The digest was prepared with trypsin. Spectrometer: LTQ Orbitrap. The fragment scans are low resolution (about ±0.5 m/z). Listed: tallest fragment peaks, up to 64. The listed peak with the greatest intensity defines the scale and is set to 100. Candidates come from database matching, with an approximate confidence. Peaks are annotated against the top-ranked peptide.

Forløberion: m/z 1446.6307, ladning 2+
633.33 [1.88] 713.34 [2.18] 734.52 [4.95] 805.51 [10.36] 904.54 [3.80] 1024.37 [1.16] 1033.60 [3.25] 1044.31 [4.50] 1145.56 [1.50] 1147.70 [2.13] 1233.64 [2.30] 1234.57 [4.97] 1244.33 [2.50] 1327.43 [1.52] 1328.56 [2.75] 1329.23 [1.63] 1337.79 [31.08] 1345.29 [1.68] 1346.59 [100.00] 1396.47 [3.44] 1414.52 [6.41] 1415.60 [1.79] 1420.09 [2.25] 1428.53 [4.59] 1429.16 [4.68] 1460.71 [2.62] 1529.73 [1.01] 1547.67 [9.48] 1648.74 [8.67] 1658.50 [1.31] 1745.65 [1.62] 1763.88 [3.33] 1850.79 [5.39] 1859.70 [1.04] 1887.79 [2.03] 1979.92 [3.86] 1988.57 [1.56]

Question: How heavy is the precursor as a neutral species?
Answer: It comes to 2891.247 Da, via (m/z − 1.00728) × 2.

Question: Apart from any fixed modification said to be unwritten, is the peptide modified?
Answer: Nope.

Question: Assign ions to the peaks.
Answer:
m/z 633.33: y6+
m/z 734.52: y7+
m/z 805.51: y8+
m/z 904.54: y9+
m/z 1024.37: b9-H2O+
m/z 1033.60: y10+
m/z 1147.70: y11+
m/z 1233.64: y23++
m/z 1234.57: y12+
m/z 1244.33: b11+
m/z 1328.56: b12-NH3+
m/z 1337.79: y25-H2O++
m/z 1346.59: y25++
m/z 1396.47: y26++
m/z 1414.52: b13-H2O+
m/z 1460.71: y14+
m/z 1547.67: y15+
m/z 1648.74: y16+
m/z 1763.88: y17+
m/z 1850.79: y18+
m/z 1859.70: b17+
m/z 1979.92: y19+

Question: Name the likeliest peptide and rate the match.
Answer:
1) TVPEQENDESDTSPESNEVATNTAATR | 99%

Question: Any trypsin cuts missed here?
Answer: No site was missed.